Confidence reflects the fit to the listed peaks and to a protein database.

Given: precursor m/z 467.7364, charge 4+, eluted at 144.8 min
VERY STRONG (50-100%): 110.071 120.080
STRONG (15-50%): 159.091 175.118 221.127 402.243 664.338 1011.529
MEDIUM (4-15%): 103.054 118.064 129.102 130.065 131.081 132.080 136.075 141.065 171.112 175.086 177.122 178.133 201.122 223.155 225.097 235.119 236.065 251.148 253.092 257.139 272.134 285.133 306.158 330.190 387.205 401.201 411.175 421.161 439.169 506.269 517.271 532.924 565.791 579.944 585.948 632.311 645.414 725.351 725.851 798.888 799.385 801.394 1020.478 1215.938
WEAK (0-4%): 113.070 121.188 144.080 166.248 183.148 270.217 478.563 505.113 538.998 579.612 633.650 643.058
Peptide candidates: {"IGTFWDHPLHFDINR": "very strong, 99%"}
PTMs: none | Theoretical neutral mass: 1866.9166 Da | Error: -0.0 ppm | Bonds covered: 10 of 14 | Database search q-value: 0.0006
Fragment matches: 110.071 = imm(H), 120.080 = imm(F), 159.091 = imm(W), 171.112 = b2, 175.118 = y1, 223.155 = internal-LH-CO, 225.097 = internal-DH-CO, 235.119 = internal-HP, 251.148 = internal-LH, 253.092 = internal-DH, 257.139 = internal-HF-CO, 272.134 = y2-NH3, 285.133 = internal-HF, 401.201 = y6++, 402.243 = y3, 439.169 = internal-WDH, 506.269 = y8++, 517.271 = y4, 532.924 = y12+++, 565.791 = y9-H2O++, 632.311 = y10++, 664.338 = y5, 725.351 = y11++, 725.851 = y11++ isotope, 798.888 = y12++, 799.385 = y12++ isotope, 801.394 = y6, 1011.529 = y8

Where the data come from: The origin of the sample is Brugia malayi. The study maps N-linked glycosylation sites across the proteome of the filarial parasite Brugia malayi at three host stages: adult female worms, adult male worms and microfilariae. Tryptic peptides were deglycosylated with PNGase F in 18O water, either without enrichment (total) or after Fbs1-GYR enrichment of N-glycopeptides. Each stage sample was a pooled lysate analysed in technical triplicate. Sample details: material: microfilariae; time: microfilariae; treatment: PNGase F deglycosylation in 18O water; extract: total tryptic peptides (no enrichment). Peptides were generated by digestion with trypsin. Mass spectrometer Q Exactive, fragmentation HCD.